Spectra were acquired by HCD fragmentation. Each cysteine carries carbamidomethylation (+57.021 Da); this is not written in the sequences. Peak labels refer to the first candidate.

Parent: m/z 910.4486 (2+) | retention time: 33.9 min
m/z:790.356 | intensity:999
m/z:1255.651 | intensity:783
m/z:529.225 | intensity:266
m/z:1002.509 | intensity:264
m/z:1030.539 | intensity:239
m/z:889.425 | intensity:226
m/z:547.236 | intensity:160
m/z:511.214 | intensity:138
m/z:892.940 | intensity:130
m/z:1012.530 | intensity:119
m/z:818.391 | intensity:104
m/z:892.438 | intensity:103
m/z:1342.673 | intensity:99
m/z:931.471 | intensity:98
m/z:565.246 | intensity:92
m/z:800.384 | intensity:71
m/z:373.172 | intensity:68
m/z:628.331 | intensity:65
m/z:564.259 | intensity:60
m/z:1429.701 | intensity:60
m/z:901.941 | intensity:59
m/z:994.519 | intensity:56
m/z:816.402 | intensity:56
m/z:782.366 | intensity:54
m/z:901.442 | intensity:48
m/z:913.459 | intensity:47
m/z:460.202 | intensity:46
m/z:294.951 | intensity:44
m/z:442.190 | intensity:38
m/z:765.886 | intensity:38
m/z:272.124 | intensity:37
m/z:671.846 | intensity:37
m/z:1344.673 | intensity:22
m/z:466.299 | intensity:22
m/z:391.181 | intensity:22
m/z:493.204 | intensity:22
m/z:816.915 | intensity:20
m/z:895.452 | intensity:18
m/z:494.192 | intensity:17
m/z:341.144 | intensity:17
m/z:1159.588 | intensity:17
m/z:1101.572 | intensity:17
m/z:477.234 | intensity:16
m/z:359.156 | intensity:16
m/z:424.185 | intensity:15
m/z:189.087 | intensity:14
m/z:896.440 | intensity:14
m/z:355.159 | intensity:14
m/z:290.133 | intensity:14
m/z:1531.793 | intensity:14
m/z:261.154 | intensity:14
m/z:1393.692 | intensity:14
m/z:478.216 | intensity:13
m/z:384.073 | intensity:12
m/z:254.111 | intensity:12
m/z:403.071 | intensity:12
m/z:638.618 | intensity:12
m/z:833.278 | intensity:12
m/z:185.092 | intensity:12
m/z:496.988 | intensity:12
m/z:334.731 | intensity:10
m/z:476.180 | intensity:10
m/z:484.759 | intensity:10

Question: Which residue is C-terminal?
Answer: That is lysine (K).

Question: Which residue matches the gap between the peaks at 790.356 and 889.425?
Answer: Measured gap 99.069 versus residue mass 99.068: a match to valine (V).

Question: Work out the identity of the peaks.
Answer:
- 185.092: internal SP
- 189.087: b2+
- 261.154: y2+
- 272.124: b3-H2O+
- 290.133: b3+
- 373.172: b4-H2O+
- 391.181: b4+
- 460.202: b5-H2O+
- 466.299: internal PGVIV
- 477.234: y4+
- 478.216: b5+
- 547.236: b6-H2O+
- 564.259: y5+
- 565.246: b6+
- 628.331: y12++
- 671.846: y13++
- 765.886: y15++
- 790.356: y7+
- 800.384: b9-H2O+
- 816.402: y16++
- 818.391: b9+
- 889.425: y8+
- 901.442: p-H2O++
- 901.941: p-NH3++
- 913.459: b10-H2O+
- 931.471: b10+
- 1002.509: y9+
- 1012.530: b11-H2O+
- 1030.539: b11+
- 1101.572: y10+
- 1255.651: y12+
- 1342.673: y13+
- 1429.701: y14+

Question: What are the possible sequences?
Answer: TSTTSSPGVIVPESSENK, 0.99

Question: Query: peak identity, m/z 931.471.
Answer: Peak at m/z 931.471, assigned b10+: the first 10 residues (TSTTSSPGVI), charge 1+.

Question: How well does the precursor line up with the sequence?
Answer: The calculated m/z equals 910.4496; accordingly, the error equals -1.1 ppm.

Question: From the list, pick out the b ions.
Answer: b2, b3, b4, b5, b6, b9, b10 and b11.

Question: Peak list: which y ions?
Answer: y2, y4, y5, y7, y8, y9, y10, y12, y13, y14, y15 and y16.